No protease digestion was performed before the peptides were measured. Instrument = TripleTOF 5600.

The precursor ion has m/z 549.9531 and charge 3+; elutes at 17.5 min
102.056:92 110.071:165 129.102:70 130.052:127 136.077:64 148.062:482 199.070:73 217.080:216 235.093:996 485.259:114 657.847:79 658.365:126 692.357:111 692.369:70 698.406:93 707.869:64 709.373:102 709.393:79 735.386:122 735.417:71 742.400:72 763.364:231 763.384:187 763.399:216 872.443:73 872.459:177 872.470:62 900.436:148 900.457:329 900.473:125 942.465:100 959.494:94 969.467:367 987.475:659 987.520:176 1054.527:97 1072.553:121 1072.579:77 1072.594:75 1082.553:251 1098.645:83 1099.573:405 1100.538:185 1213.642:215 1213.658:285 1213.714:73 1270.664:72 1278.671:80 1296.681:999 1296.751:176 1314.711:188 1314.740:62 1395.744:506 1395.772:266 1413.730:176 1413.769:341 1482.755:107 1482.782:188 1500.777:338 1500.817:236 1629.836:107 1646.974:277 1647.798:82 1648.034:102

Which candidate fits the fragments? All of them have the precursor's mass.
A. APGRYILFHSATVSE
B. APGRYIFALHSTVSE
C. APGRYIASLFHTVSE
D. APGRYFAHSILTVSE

The answer is D, APGRYFAHSILTVSE. Number of matched b and y ions: 8 for A, 8 for B, 8 for C and 11 for D.

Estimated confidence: 99%
Fragment ions: {"148.06": "y1", "235.09": "y2", "692.36": "b6", "763.38": "b7", "900.46": "b8", "987.48": "b9", "1213.64": "b11", "1314.71": "b12", "657.85": "b12^2", "1413.77": "b13", "1500.78": "b14", "130.05": "y1-18", "217.08": "y2-18", "969.47": "b9-18", "1082.55": "b10-18", "1296.68": "b12-18", "1395.74": "b13-18", "1482.78": "b14-18", "742.40": "b14-17^2", "872.46": "a8", "102.06": "imm. E", "110.07": "imm. H", "136.08": "imm. Y"}